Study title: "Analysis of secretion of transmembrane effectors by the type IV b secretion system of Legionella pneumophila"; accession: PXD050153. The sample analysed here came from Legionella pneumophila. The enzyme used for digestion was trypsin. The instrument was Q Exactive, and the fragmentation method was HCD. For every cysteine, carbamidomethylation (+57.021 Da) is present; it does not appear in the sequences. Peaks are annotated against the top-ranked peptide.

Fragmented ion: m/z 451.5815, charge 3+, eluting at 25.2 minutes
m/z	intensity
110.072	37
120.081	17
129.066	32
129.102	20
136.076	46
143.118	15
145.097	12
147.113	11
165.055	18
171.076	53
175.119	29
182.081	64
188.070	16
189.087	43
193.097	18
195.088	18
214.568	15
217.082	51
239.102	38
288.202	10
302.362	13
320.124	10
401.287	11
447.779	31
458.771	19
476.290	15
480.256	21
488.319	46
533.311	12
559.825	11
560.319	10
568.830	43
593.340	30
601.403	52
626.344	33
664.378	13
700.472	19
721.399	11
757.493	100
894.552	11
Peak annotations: [(175.119, "y1"), (288.202, "y2"), (401.287, "y3"), (488.319, "y4"), (601.403, "y5"), (700.472, "y6"), (757.493, "y7"), (894.552, "y8"), (447.779, "y8++"), (476.290, "y9++"), (533.311, "y10++"), (568.830, "y11++"), (626.344, "y12++"), (217.082, "b2"), (559.825, "y11-H2O++"), (560.319, "y11-NH3++"), (189.087, "a2"), (195.088, "int. GH"), (110.072, "Imm-H")]
Candidates, best first:
* TDANGHGVISILR, 0.99
Modifications: none
Formula: C57H97N19O19
Calculated mass: 1351.7208 Da
Precursor error: +1.4 ppm
Backbone bonds with an ion: 12 of 12
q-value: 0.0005
Order not fixed by the main ion series: none